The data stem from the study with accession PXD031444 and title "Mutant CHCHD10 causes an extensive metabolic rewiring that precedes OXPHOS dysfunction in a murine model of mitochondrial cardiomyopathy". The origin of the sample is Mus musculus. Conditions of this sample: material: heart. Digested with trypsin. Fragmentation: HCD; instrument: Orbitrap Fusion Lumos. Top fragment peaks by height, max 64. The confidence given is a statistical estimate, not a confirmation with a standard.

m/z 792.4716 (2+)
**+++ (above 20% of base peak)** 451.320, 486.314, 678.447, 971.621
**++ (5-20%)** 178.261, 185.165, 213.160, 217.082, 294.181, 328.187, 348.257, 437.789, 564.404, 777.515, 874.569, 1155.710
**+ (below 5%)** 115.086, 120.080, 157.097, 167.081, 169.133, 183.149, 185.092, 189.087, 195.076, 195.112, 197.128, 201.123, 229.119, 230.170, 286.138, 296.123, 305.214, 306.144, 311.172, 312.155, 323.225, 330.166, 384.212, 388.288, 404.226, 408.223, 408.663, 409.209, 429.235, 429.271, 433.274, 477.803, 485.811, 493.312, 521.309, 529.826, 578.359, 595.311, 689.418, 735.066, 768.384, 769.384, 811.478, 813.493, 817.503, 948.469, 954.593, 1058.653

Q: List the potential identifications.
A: VLDTPSPPVNLK(tmtpro) (confidence 99%)

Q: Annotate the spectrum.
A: [(486.314, "y6^2"), (971.621, "y6"), (451.320, "y1"), (678.447, "y3"), (874.569, "y5"), (185.165, "a2"), (217.082, "int. DT"), (564.404, "y2"), (213.160, "b2"), (328.187, "b3"), (1155.710, "y8"), (777.515, "y4"), (294.181, "int. PPV"), (429.235, "b4"), (1058.653, "y7"), (167.081, "int. PS-18"), (521.309, "int. PPVNL"), (157.097, "int. PS-28"), (169.133, "int. PV-28"), (408.223, "int. PPVN"), (185.092, "int. PS"), (197.128, "int. PV"), (330.166, "int. LDT"), (578.359, "y8^2"), (954.593, "y6-17"), (305.214, "whole tag"), (286.138, "int. TPS"), (595.311, "b6-18"), (311.172, "int. PVN"), (312.155, "int. LDT-18"), (529.826, "y7^2"), (477.803, "y6-17^2"), (229.119, "int. LD"), (189.087, "int. DT-28"), (201.123, "int. LD-28"), (195.112, "int. PP")]

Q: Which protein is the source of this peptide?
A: Titin (Ttn, A2ASS6), residues 24819 to 24830; number of other genes with the same peptide: 1.

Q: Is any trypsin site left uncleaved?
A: Count: 0.

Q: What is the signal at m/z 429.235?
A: The signal at m/z 429.235 is annotated b4: the first 4 residues (VLDT), charge 1+.

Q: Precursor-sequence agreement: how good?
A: Calculated m/z: 792.4700; error: +2.0 ppm.